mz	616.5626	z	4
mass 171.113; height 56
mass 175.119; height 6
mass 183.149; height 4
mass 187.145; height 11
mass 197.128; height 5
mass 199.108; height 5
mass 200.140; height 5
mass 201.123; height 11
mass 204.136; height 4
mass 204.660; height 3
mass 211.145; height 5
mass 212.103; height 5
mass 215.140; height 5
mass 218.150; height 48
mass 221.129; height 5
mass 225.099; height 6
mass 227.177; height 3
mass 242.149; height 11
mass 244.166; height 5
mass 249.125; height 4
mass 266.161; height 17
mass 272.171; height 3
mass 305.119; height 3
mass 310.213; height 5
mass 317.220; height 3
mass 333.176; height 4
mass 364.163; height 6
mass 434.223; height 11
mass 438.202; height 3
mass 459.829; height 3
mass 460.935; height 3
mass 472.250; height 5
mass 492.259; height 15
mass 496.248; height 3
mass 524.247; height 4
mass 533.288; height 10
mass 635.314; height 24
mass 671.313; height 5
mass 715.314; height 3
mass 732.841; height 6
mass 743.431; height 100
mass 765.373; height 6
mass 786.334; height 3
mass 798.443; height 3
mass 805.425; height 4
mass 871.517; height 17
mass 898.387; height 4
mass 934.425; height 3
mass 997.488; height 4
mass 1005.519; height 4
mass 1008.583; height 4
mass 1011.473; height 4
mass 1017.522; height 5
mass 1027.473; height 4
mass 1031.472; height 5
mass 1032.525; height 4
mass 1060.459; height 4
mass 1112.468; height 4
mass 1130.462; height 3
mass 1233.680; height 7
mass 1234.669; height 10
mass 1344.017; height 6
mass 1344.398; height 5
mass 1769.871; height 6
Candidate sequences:
  VAAVESHFDSWPEHKPIVTDAK (confidence 99%)
PTMs: none; Monoisotopic mass: 2462.2230 Da; Precursor mass error: -0.7 ppm; Explained intensity: 63%; Backbone bonds with an ion: 12 of 21; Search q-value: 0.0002; Measured neutral mass: 2462.221 Da
Fragment assignments: 171.113 b2 | 183.149 internal PI-CO | 200.140 y2-H2O | 201.123 y2-NH3 | 211.145 internal PI | 218.150 y2 | 225.099 internal SH | 242.149 b3 | 266.161 internal HK | 310.213 internal PIV | 333.176 y3 | 364.163 internal PEH | 434.223 y4 | 492.259 internal PEHK | 533.288 y5 | 743.431 y7 | 871.517 y8 | 997.488 y17 2+ | 1008.583 y9 | 1234.669 y11 | 1769.871 y15

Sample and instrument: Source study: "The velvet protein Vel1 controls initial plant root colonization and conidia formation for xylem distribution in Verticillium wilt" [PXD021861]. The sample was sourced from Verticillium dahliae JR2. Recorded for this sample: strain: JR2; material: mycelium; medium: potato dextrose medium; time: 72 h growth; extract: GFP-Trap affinity pull-down. The proteins underwent trypsin digestion. Acquisition was done on Q Exactive HF. Note that fragments of known charge are reported as if singly charged.